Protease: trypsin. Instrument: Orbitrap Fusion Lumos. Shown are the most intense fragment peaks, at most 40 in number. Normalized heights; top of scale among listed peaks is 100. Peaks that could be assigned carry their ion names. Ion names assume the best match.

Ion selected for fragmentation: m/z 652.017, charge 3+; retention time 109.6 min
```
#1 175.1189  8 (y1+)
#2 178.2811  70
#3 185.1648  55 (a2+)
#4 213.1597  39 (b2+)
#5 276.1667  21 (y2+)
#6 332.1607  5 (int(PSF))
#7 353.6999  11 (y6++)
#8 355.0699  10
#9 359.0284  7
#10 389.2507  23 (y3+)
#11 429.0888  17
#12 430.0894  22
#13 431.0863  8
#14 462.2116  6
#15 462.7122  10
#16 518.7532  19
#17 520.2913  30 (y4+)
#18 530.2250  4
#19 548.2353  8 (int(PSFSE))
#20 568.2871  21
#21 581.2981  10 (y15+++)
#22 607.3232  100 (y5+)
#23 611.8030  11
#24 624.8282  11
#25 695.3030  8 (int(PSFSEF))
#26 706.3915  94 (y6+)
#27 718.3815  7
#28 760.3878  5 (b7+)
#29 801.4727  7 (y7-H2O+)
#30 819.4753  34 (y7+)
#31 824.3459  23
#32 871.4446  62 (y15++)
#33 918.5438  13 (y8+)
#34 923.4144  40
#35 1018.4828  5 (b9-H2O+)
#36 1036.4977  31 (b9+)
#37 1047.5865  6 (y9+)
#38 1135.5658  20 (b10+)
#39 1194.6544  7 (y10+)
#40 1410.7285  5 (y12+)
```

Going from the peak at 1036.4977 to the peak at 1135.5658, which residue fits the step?
Gap of 99.0681 observed, consistent with residue mass 99.0684 for valine (V).

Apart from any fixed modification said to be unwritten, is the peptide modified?
No, nothing to report.

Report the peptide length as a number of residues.
Number of residues: 17.

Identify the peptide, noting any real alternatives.
IVPSFSEFEVLVSMLTR [99%]